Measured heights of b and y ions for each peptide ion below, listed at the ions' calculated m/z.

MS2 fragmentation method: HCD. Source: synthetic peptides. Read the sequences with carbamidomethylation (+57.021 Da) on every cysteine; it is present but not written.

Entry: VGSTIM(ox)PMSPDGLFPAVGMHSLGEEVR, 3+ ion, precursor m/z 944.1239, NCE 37
157.10; 110 (b2)
175.12; 180 (y1)
244.13; 50 (b3)
274.19; 280 (y2)
345.18; 70 (b4)
403.23; 90 (y3)
463.74; 80 (y8²⁺)
532.27; 30 (y4)
557.77; 40 (y10²⁺)
589.29; 220 (y5)
607.30; 80 (y11²⁺)
642.82; 40 (y12²⁺)
691.35; 280 (y13²⁺)
702.38; 160 (y6)
764.88; 110 (y14²⁺)
789.41; 330 (y7)
833.39; 70 (b8)
849.94; 30 (y16²⁺)
926.47; 270 (y8)
955.98; 50 (y18²⁺)
999.49; 30 (y19²⁺)
1057.51; 100 (y9)
1114.53; 540 (y10)
1121.54; 40 (b22²⁺)
1213.60; 150 (y11)
1284.64; 130 (y12)
1381.69; 1000 (y13)
1528.76; 250 (y14)
1641.84; 20 (y15)
1698.86; 80 (y16)
1910.94; 60 (y18)

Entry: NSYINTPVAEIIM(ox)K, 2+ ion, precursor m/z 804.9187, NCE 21
147.11; 50 (y1)
202.08; 90 (b2)
294.15; 110 (y2)
365.15; 760 (b3)
407.23; 140 (y3)
478.23; 470 (b4)
520.32; 100 (y4)
592.27; 130 (b5)
622.85; 40 (y11²⁺)
649.36; 70 (y5)
693.32; 410 (b6)
704.38; 310 (y12²⁺)
720.40; 100 (y6)
747.90; 30 (y13²⁺)
889.44; 40 (b8)
916.52; 1000 (y8)
960.48; 20 (b9)
1017.56; 310 (y9)
1089.52; 30 (b10)
1131.61; 750 (y10)
1202.61; 40 (b11)
1244.69; 340 (y11)
1315.69; 30 (b12)
1407.76; 40 (y12)
1462.72; 20 (b13)

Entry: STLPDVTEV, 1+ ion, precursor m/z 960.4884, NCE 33
189.09; 139 (b2)
247.13; 111 (y2)
302.17; 111 (b3)
348.18; 194 (y3)
447.24; 56 (y4)
514.25; 361 (b5)
613.32; 139 (b6)
659.32; 1000 (y6)
772.41; 111 (y7)

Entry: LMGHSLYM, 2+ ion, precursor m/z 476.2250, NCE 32
150.06; 1000 (y1)
245.13; 30 (b2)
313.12; 300 (y2)
320.17; 30 (b6²⁺)
439.21; 110 (b4)
526.24; 460 (b5)
639.33; 400 (b6)
650.30; 20 (y5)
707.32; 80 (y6)
802.39; 110 (b7)
838.36; 90 (y7)

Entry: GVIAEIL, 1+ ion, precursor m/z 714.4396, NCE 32
132.10; 100 (y1)
157.10; 110 (b2)
245.19; 290 (y2)
270.18; 960 (b3)
341.22; 670 (b4)
445.27; 30 (y4)
470.26; 1000 (b5)
583.34; 120 (b6)

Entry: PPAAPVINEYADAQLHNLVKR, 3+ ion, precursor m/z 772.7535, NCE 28
175.12; 303 (y1)
195.11; 81 (b2)
266.15; 192 (b3)
303.21; 101 (y2)
337.19; 606 (b4)
383.74; 212 (y6²⁺)
402.28; 91 (y3)
440.28; 131 (y7²⁺)
504.31; 40 (y8²⁺)
515.37; 81 (y4)
533.31; 162 (b6)
539.83; 475 (y9²⁺)
597.34; 81 (y10²⁺)
629.41; 313 (y5)
632.86; 91 (y11²⁺)
646.39; 212 (b7)
714.39; 121 (y12²⁺)
760.44; 141 (b8)
766.47; 576 (y6)
778.91; 71 (y13²⁺)
835.93; 182 (y14²⁺)
844.43; 61 (b16²⁺)
879.55; 263 (y7)
889.48; 252 (b9)
892.48; 222 (y15²⁺)
901.45; 71 (b17²⁺)
942.01; 61 (y16²⁺)
957.99; 61 (b18²⁺)
990.54; 1000 (y17²⁺)
1007.61; 162 (y8)
1026.06; 222 (y18²⁺)
1052.54; 71 (b10)
1061.57; 232 (y19²⁺)
1071.57; 40 (b20²⁺)
1078.65; 151 (y9)
1110.10; 313 (y20²⁺)
1123.58; 61 (b11)
1193.67; 151 (y10)
1238.61; 141 (b12)
1264.71; 121 (y11)
1309.64; 51 (b13)
1427.78; 51 (y12)
1437.70; 20 (b14)
1550.78; 30 (b15)
1670.86; 40 (y14)
1783.94; 20 (y15)

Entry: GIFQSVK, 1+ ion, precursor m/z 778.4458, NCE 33
147.11; 390 (y1)
171.11; 180 (b2)
246.18; 250 (y2)
318.18; 420 (b3)
333.21; 1000 (y3)
446.24; 110 (b4)
461.27; 400 (y4)
533.27; 300 (b5)
608.34; 750 (y5)
632.34; 90 (b6)

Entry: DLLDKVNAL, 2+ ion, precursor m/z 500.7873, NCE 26
132.10; 260 (y1)
203.14; 170 (y2)
229.12; 990 (b2)
317.18; 40 (y3)
342.20; 110 (b3)
386.73; 110 (y7²⁺)
399.72; 30 (b7²⁺)
416.25; 20 (y4)
435.24; 40 (b8²⁺)
443.27; 20 (y8²⁺)
457.23; 50 (b4)
544.35; 90 (y5)
585.32; 20 (b5)
659.37; 620 (y6)
684.39; 70 (b6)
772.46; 1000 (y7)
798.44; 120 (b7)
869.47; 170 (b8)

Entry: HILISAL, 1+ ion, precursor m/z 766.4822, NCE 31
251.15; 1000 (b2)
290.17; 60 (y3)
364.23; 760 (b3)
403.26; 30 (y4)
477.32; 380 (b4)
516.34; 30 (y5)
564.35; 100 (b5)
635.39; 120 (b6)

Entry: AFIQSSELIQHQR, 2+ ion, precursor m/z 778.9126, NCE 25
175.12; 826 (y1)
219.11; 413 (b2)
303.18; 174 (y2)
332.20; 239 (b3)
440.24; 413 (y3)
568.30; 500 (y4)
613.32; 478 (y10²⁺)
669.86; 1000 (y11²⁺)
681.38; 370 (y5)
763.36; 109 (b7)
794.46; 435 (y6)
876.45; 87 (b8)
923.51; 217 (y7)
1010.54; 370 (y8)
1097.57; 848 (y9)
1225.63; 543 (y10)
1338.71; 196 (y11)

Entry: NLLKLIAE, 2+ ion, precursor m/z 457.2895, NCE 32
148.06; 1000 (y1)
219.10; 770 (y2)
228.13; 420 (b2)
332.18; 40 (y3)
341.22; 350 (b3)
445.27; 80 (y4)
469.31; 30 (b4)
573.36; 380 (y5)
582.40; 320 (b5)
686.44; 650 (y6)
695.48; 170 (b6)
766.52; 50 (b7)
799.53; 40 (y7)

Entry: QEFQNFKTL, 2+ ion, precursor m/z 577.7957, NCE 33
132.10; 400 (y1)
233.15; 1000 (y2)
258.11; 480 (b2)
361.24; 720 (y3)
405.18; 360 (b3)
508.31; 280 (y4)
512.25; 100 (b8²⁺)
533.24; 90 (b4)
622.36; 420 (y5)
647.28; 70 (b5)
750.41; 140 (y6)
794.35; 130 (b6)
897.48; 450 (y7)
1026.53; 90 (y8)

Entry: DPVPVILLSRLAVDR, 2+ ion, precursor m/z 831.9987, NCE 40
175.12; 650 (y1)
213.09; 400 (b2)
290.15; 30 (y2)
312.16; 120 (b3)
389.21; 20 (y3)
409.21; 40 (b4)
460.25; 40 (y4)
465.28; 10 (y8²⁺)
508.28; 20 (b5)
521.82; 20 (y9²⁺)
573.34; 70 (y5)
578.36; 30 (y10²⁺)
676.42; 700 (y12²⁺)
725.96; 60 (y13²⁺)
774.49; 1000 (y14²⁺)
929.55; 10 (y8)
1042.64; 20 (y9)
1351.84; 50 (y12)
1373.85; 120 (b13)
1488.88; 50 (b14)